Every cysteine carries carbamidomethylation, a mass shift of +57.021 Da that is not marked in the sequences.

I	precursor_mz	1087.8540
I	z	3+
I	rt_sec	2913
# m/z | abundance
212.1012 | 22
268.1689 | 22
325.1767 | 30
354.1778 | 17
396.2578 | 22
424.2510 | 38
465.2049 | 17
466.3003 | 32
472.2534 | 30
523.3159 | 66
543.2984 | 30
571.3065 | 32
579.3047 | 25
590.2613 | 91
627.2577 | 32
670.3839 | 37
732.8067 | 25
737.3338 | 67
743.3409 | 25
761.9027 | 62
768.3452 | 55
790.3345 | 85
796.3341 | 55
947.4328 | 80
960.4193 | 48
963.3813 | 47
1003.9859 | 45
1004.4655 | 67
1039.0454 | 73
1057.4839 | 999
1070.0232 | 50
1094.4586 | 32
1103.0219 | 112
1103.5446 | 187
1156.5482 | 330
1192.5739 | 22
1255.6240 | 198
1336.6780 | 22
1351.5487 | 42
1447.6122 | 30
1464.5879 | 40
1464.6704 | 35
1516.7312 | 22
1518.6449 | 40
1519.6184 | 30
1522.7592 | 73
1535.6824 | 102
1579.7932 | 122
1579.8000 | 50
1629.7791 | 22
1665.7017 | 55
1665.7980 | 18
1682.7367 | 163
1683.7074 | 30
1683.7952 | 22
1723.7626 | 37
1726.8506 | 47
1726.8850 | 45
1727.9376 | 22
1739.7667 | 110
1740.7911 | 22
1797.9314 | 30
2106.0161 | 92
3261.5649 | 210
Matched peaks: 268.1689 -> internal PGL, 466.3003 -> internal PGLVV, 590.2613 -> b5, 627.2577 -> y5, 737.3338 -> b6, 761.9027 -> y14++, 790.3345 -> y6, 960.4193 -> y8, 963.3813 -> b8-NH3, 1057.4839 -> y9, 1094.4586 -> b9, 1156.5482 -> y10, 1255.6240 -> y11, 1351.5487 -> b11, 1447.6122 -> b12-NH3, 1518.6449 -> b13-NH3, 1522.7592 -> y14, 1535.6824 -> b13, 1579.8000 -> y15, 1665.7017 -> b14-NH3, 1682.7367 -> b14, 1726.8850 -> y16, 1739.7667 -> b15, 1797.9314 -> y17, 2106.0161 -> b19, 3261.5649 -> parent
Assignment: NVDNFFNENEQLAFGPGLVVPGIYYSDDK
Confidence: very strong
Also possible: nothing close
Chemical formula: C149H213N35O48
Monoisotopic mass: 3260.5302 Da
Error: +3.0 ppm
Cleavages seen: 14 of 28
Residues the ladder does not order: N1-F5, N7-N9, E10-Q11, P16-L18, G22-I23, Y25-K29

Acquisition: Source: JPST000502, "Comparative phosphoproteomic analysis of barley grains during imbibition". Conditions of this sample: organism: Hordeum vulgare; strain: Golden Promise; material: embryo; extract: phosphopeptide enrichment (HAMMOC, titania). Digestion protease: trypsin. Spectra from TripleTOF 5600.